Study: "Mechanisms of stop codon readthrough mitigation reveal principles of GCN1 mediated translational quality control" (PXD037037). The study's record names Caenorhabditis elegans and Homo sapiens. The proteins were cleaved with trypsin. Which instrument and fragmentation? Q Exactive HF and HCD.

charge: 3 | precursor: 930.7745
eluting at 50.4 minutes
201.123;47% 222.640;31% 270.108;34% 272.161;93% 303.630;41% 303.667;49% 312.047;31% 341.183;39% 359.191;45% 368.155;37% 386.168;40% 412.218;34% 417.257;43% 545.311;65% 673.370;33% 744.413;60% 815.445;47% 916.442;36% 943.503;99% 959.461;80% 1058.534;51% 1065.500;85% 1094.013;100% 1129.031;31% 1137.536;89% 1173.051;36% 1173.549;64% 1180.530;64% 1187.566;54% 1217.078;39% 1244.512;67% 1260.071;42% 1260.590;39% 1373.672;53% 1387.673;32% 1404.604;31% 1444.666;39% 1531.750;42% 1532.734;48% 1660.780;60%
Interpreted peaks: 201.12 -> internal LS, 270.11 -> internal GPD, 272.16 -> b3, 341.18 -> b4-H2O, 359.19 -> b4, 386.17 -> internal DQAA, 417.26 -> y4, 545.31 -> y6, 673.37 -> y7, 744.41 -> y8, 815.45 -> y9, 943.50 -> y10, 959.46 -> y20^2, 1058.53 -> y11, 1065.50 -> y22^2, 1094.01 -> y23^2, 1129.03 -> y24-NH3^2, 1137.54 -> y24^2, 1173.05 -> y25^2, 1173.55 -> y25^2+i, 1187.57 -> y12, 1260.07 -> y27^2, 1373.67 -> y14, 1531.75 -> y16, 1660.78 -> y17
Candidate sequences:
  SALSSASGPDSGIESASVEDQAAQGAGGRK, 0.99
Modified residues: none | Elemental formula: C111H184N36O48 | Calculated monoisotopic mass: 2789.3064 Da | Protein's organism: Homo sapiens | Stretches of unproven order: S1-L3, P9-D10, S11-I13, S15-A16, S17-V18, G25-A26, G27-K30